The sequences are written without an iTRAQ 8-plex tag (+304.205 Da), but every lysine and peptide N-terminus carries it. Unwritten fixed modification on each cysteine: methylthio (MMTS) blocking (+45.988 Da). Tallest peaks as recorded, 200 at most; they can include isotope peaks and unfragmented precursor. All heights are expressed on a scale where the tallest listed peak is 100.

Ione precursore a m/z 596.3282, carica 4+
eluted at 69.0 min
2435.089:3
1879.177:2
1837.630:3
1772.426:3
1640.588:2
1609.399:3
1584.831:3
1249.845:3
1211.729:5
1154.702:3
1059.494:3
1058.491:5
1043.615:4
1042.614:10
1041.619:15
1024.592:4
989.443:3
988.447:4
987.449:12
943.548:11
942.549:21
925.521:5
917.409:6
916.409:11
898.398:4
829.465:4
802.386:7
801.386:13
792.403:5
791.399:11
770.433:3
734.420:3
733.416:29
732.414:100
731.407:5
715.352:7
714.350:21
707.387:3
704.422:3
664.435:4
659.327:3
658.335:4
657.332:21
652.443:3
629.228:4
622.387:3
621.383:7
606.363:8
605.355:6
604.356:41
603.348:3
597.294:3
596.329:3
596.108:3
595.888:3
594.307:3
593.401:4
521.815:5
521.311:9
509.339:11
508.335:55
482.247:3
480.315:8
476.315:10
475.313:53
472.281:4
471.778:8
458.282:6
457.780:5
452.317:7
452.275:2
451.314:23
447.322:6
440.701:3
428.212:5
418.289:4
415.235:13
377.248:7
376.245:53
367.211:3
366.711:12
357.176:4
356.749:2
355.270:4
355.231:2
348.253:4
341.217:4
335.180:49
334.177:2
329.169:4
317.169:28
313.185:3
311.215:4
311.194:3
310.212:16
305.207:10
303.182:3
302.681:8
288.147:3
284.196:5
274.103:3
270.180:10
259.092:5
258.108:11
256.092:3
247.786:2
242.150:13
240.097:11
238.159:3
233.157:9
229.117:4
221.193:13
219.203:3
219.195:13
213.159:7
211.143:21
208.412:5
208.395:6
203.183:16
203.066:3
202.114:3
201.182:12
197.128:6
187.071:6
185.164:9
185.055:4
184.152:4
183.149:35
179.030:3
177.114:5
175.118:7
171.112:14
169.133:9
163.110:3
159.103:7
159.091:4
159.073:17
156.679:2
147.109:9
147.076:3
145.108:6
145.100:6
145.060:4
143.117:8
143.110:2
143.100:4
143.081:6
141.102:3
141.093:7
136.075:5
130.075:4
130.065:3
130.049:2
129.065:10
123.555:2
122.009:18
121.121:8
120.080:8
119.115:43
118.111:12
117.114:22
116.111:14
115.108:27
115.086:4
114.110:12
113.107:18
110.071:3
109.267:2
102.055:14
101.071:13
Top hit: AVEQPIVIGLAADSGCGK
Match probability: 0.99
Monoisotopic mass: 2381.2908 Da | Error: -3.0 ppm | Intensity explained: 65% | Cleavages seen: 17 of 17 | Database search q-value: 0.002 | Neutral mass: 2381.284 Da | Specificity: one end was not made by the enzyme
Assignments:
* 101.071 = imm(Q)
* 102.055 = imm(E)
* 113.107 = reporter ion
* 114.110 = reporter ion
* 115.086 = int. AA-CO
* 115.108 = reporter ion
* 116.111 = reporter ion
* 117.114 = reporter ion
* 118.111 = reporter ion
* 119.115 = reporter ion
* 121.121 = reporter ion
* 143.081 = int. AA
* 143.117 = int. IG-CO
* 145.060 = int. SG
* 171.112 = int. IG
* 183.149 = int. PI-CO
* 184.152 = int. PI-CO 13C
* 185.055 = int. DS-H2O
* 185.164 = int. IV-CO
* 187.071 = int. AD
* 203.066 = int. DS
* 211.143 = int. PI
* 213.159 = int. IV
* 229.117 = int. VE
* 240.097 = int. EQ-H2O
* 242.150 = int. GLA
* 256.092 = int. ADS-H2O
* 258.108 = int. EQ
* 270.180 = int. VIG
* 274.103 = int. ADS
* 284.196 = int. IGL
* 310.212 = int. PIV
* 311.215 = int. PIV 13C
* 313.185 = int. GLAA
* 329.169 = y3++
* 348.253 = a1
* 355.231 = int. IGLA
* 357.176 = int. VEQ
* 376.245 = b1
* 377.248 = b1 13C
* 447.322 = a2
* 451.314 = y1
* 452.317 = y1 13C
* 475.313 = b2
* 476.315 = b2 13C
* 480.315 = int. PIVIG
* 508.335 = y2
* 509.339 = y2 13C
* 593.401 = int. PIVIGL
* 596.329 = parent++++
* 604.356 = b3
* 605.355 = b3 13C
* 657.332 = y3
* 658.335 = y3 13C
* 704.422 = a4
* 714.350 = y4
* 715.352 = y4 13C
* 732.414 = b4
* 733.416 = b4 13C
* 734.420 = b4 13C2
* 801.386 = y5
* 802.386 = y5 13C
* 829.465 = b5
* 898.398 = y6-H2O
* 916.409 = y6
* 917.409 = y6 13C
* 925.521 = b6-NH3
* 942.549 = b6
* 943.548 = b6 13C
* 987.449 = y7
* 988.447 = y7 13C
* 989.443 = y7 13C2
* 1024.592 = b7-NH3
* 1041.619 = b7
* 1042.614 = b7 13C
* 1043.615 = b7 13C2
* 1058.491 = y8
* 1059.494 = y8 13C
* 1154.702 = b8
* 1211.729 = b9

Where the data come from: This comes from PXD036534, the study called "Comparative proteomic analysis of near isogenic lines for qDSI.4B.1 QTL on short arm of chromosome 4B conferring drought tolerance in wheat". Sample origin: Triticum aestivum. Recorded for this sample: strain: near-isogenic line pair qDSI.4B.1-8; material: flag leaf; time: 7 days after anthesis; fraction: 8. For digestion, trypsin was used. The measurements were made on Q Exactive HF.